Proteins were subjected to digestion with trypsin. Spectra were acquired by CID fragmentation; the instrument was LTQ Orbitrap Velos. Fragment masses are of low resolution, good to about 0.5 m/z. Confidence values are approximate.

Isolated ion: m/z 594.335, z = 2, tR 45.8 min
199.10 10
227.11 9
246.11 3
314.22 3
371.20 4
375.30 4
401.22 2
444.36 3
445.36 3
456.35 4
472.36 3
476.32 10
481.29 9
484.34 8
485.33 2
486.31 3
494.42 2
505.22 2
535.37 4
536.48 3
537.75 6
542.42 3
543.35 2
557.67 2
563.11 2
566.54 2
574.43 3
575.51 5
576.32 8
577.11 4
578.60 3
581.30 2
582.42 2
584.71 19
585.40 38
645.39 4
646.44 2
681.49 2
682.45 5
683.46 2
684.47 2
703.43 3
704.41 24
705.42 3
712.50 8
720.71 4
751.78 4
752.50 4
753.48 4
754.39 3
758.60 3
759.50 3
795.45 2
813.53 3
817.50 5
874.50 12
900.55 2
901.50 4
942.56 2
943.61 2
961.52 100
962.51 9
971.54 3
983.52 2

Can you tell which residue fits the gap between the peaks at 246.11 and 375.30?
The observed gap, 129.19, agrees with the residue mass of glutamate (E), 129.04.

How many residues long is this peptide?
11 amino acid residues.

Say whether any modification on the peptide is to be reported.
No, there is none to report.

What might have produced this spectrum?
IISGLDITEAR
Confidence: 99%

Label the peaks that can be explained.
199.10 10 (a2)
227.11 9 (b2)
246.11 3 (y2)
314.22 3 (b3)
371.20 4 (b4)
375.30 4 (y3)
401.22 2 (?)
444.36 3 (?)
445.36 3 (?)
456.35 4 (a5)
472.36 3 (?)
476.32 10 (y4)
481.29 9 (y9++)
484.34 8 (b5)
485.33 2 (b5 13C)
486.31 3 (?)
494.42 2 (?)
505.22 2 (?)
535.37 4 (?)
536.48 3 (?)
537.75 6 (?)
542.42 3 (?)
543.35 2 (?)
557.67 2 (?)
563.11 2 (?)
566.54 2 (?)
574.43 3 (?)
575.51 5 (?)
576.32 8 (?)
577.11 4 (?)
578.60 3 (?)
581.30 2 (b6-H2O)
582.42 2 (?)
584.71 19 (?)
585.40 38 (p-H2O++)
645.39 4 (?)
646.44 2 (?)
681.49 2 (?)
682.45 5 (?)
683.46 2 (?)
684.47 2 (?)
703.43 3 (?)
704.41 24 (y6)
705.42 3 (y6 13C)
712.50 8 (b7)
720.71 4 (?)
751.78 4 (?)
752.50 4 (?)
753.48 4 (?)
754.39 3 (?)
758.60 3 (?)
759.50 3 (?)
795.45 2 (b8-H2O)
813.53 3 (b8)
817.50 5 (y7)
874.50 12 (y8)
900.55 2 (?)
901.50 4 (?)
942.56 2 (b9)
943.61 2 (?)
961.52 100 (y9)
962.51 9 (y9 13C)
971.54 3 (?)
983.52 2 (?)

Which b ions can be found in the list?
b2, b3, b4, b5, b7, b8 and b9.

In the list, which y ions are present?
y2, y3, y4, y6, y7, y8 and y9.

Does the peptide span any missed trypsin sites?
Zero.

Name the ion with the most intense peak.
It is y9 at m/z 961.52: the last 9 residues (SGLDITEAR), charge 1+.